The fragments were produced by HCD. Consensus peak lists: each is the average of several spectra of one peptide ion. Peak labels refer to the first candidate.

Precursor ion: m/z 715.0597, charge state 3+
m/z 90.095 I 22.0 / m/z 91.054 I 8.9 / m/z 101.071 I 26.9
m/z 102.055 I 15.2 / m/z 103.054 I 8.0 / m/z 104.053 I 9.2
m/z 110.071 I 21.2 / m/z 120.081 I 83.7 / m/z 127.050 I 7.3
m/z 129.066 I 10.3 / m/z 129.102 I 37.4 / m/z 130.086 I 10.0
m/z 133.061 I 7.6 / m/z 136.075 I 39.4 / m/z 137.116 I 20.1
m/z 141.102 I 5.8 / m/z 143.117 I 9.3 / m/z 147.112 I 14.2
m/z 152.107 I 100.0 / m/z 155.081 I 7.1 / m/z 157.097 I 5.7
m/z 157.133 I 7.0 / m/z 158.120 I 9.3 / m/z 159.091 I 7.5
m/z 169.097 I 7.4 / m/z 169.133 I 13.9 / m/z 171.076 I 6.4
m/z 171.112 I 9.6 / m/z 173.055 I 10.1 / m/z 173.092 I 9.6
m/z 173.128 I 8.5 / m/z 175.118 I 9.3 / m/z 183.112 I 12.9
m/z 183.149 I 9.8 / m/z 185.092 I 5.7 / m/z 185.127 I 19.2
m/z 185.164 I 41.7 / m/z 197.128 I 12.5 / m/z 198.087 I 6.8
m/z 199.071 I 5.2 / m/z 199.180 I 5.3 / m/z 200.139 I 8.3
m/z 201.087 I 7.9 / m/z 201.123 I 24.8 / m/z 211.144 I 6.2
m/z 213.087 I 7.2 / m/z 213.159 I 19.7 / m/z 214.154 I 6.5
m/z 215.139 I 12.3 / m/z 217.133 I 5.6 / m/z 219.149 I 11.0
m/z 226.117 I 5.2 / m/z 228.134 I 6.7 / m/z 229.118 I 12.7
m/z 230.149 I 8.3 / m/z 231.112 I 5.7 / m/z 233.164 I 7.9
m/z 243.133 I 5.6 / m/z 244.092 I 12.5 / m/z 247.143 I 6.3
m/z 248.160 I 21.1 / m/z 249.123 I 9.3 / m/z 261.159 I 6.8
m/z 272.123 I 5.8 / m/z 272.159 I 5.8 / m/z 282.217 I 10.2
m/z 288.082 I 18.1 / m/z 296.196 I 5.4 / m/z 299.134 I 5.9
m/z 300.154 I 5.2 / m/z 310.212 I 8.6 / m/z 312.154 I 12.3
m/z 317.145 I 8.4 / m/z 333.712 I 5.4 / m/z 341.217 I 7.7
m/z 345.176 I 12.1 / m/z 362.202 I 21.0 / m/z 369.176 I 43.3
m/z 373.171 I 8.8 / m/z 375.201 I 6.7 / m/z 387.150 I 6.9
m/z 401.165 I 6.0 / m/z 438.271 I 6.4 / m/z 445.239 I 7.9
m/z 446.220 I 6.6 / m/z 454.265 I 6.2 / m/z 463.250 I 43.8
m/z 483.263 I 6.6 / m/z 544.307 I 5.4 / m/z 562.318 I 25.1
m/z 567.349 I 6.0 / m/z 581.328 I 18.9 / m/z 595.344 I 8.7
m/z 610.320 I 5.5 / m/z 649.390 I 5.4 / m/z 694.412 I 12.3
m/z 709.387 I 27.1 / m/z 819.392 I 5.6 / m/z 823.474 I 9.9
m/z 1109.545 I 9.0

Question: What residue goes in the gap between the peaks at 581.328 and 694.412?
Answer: The spacing of 113.084 matches leucine or isoleucine (L/I), whose residue mass is 113.084.

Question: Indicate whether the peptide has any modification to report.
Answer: Yes, it is modified: crotonylation on K5.

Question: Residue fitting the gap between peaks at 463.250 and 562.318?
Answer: Observed 99.068, residue mass 99.068, matched to valine (V).

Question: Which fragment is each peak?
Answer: 147.112 is y1, 248.160 is y2, 362.202 is y3, 463.250 is y4, 562.318 is y5, 709.387 is y6, 1109.545 is y10, 213.159 is b2, 581.328 is b5, 694.412 is b6, 129.102 is y1-H2O, 130.086 is y1-NH3, 230.149 is y2-H2O, 345.176 is y3-NH3, 173.092 is y3-NH3^2, 445.239 is y4-H2O, 446.220 is y4-NH3, 544.307 is y5-H2O, 185.164 is a2, 272.123 is VGD internal, 288.082 is GDD internal, 299.134 is TNT-H2O internal, 317.145 is TNT internal, 341.217 is QLV internal, 369.176 is GDK[Crotonyl] internal, 387.150 is VGDD internal, 401.165 is GDDL internal, 438.271 is K[Crotonyl]IQ internal, 101.071 is imm. Q, 120.081 is imm. F

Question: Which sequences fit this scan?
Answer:
#1 VLGDK[Crotonyl]IQLVGDDLFVTNTK (prob. 99%)

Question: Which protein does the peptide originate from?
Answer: Enolase (eno, P0A6P9), residues 307 to 325.

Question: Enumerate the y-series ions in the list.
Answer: y1, y2, y3, y4, y5, y6 and y10.

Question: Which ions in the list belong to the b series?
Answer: b2, b5 and b6.